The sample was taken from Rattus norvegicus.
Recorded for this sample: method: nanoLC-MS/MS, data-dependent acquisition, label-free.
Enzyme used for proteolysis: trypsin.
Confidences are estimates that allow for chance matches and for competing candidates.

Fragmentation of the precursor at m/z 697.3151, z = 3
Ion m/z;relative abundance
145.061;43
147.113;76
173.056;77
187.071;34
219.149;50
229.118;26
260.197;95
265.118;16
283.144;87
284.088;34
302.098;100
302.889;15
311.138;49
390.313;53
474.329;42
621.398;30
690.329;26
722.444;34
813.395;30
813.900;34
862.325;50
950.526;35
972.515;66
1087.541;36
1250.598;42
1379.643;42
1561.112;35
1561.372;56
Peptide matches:
* DGEYFVEYDGGNTFTILK + a sodium ion in place of a proton (+21.982 Da) (site open)	90%
Precursor neutral mass: 2088.923 Da
Matched peaks:
| m/z | ion |
|---|---|
| 145.061 | a2 |
| 147.113 | y1 |
| 173.056 | b2 |
| 187.071 | int(GE) |
| 229.118 | int(VE) |
| 260.197 | y2 |
| 283.144 | int(YF-CO) |
| 284.088 | b3-H2O |
| 302.098 | b3 |
| 311.138 | int(YF) |
| 474.329 | y4 |
| 621.398 | y5 |
| 690.329 | y12²⁺ |
| 722.444 | y6 |
| 813.395 | y14²⁺ |
| 813.900 | y14²⁺ isotope |
| 950.526 | y9 |
| 1087.541 | y10 |
| 1250.598 | y11 |
| 1379.643 | y12 |